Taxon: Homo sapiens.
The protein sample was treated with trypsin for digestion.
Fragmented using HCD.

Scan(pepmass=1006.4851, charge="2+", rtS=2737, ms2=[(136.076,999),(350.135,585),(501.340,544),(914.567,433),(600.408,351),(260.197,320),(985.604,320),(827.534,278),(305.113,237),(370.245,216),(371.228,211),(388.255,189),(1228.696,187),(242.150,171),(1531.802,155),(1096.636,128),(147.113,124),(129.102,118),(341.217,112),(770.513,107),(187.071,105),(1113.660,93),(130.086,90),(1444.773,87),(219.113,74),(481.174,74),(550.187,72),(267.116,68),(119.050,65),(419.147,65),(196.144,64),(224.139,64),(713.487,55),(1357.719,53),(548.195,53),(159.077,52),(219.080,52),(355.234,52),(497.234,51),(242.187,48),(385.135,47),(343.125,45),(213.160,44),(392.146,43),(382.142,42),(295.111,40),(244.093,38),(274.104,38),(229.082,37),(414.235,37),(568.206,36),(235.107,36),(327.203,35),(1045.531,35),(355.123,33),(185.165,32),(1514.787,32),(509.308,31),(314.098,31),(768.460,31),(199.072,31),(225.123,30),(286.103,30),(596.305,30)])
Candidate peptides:
1. DAYMSSEDQASGGIVLQLK (very strong, 99%)
Chemical formula: C85H138N22O32S; Precursor mass error: -0.6 ppm; Backbone bonds with an ion: 16 of 18; Taxon: Homo sapiens; Order not fixed by the main ion series: D1-A2, S6-E7
Fragment assignments:
immonium Y: 136.08
b3: 350.14
y4: 501.34
y9: 914.57
y5: 600.41
y2: 260.20
y10: 985.60
y8: 827.53
y3-18: 370.25
y3-17: 371.23
y3: 388.26
y12: 1228.70
int(LQ): 242.15
y15: 1531.80
y11-17: 1096.64
y1: 147.11
y1-18: 129.10
int(VLQ): 341.22
y7: 770.51
b2: 187.07
y11: 1113.66
y1-17: 130.09
y14: 1444.77
b4: 481.17
int(YM-28): 267.12
y6: 713.49
a2: 159.08
int(MS): 219.08
int(LQL): 355.23
y2-18: 242.19
int(IV): 213.16
int(YMS): 382.14
int(YM): 295.11
int(DQ): 244.09
b5: 568.21
int(AY): 235.11
int(GGIV): 327.20
int(IV-28): 185.17